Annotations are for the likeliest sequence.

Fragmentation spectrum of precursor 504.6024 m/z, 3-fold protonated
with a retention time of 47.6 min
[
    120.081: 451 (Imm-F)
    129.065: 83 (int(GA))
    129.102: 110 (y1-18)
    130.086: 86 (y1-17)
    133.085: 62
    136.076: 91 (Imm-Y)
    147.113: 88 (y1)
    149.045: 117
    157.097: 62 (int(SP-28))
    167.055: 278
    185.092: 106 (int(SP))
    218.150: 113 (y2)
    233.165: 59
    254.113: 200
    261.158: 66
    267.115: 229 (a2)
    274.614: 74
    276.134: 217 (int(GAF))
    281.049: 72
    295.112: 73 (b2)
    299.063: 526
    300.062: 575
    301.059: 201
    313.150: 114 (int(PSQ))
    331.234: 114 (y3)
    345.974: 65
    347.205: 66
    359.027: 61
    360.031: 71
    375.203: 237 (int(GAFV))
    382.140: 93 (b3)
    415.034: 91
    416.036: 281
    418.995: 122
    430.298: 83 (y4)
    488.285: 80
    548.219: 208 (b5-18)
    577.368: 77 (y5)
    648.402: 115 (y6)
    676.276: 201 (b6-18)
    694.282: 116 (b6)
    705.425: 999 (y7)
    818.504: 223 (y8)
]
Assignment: MYSPSQIGAFVLAK
Conf.: 99%
Also possible: none
Mods: none
Elemental formula: C70H110N16O19S
Error: -0.0 ppm
Explained intensity: 58%
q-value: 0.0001
Source protein: Heat shock 70 kDa protein cognate 5 (NEZAVI_LOCUS8019, A0A9P0MPP5)
Residues: 152-165
Organism: Nezara viridula
Residues the ladder does not order: M1-Y2, P4-Q6

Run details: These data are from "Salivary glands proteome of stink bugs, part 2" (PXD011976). Sample from Nezara viridula. The sample: material: salivary glands; sex and stage: mature female; extract: soluble protein extract, trypsin digest. Protease for the digest: trypsin. Instrument: Q Exactive Plus.